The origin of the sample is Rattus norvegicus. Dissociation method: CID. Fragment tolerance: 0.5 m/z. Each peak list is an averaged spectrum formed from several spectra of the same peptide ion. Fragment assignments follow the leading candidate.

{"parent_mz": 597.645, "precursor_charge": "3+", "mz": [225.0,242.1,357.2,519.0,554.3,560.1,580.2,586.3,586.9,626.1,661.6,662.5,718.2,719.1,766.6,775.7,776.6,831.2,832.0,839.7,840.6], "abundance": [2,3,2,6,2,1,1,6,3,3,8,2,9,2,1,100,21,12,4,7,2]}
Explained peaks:
626.1,y(11)++
661.6,y(12)++ +A
718.2,y(13)++ +L
775.7,y(14)++ +D
839.7,y(15)++ +Q
242.1,b(2) +LQ
357.2,b(3) +D
831.2,y(15)-NH3++
Ranking:
1) LQDLASTIEVMEEGKK, probability 0.90
Modifications: none | Molecular formula: C76H131N19O28S | Theoretical neutral mass: 1789.9132 Da | Taxon: Rattus norvegicus | Residues whose order the peaks leave open: S6-K16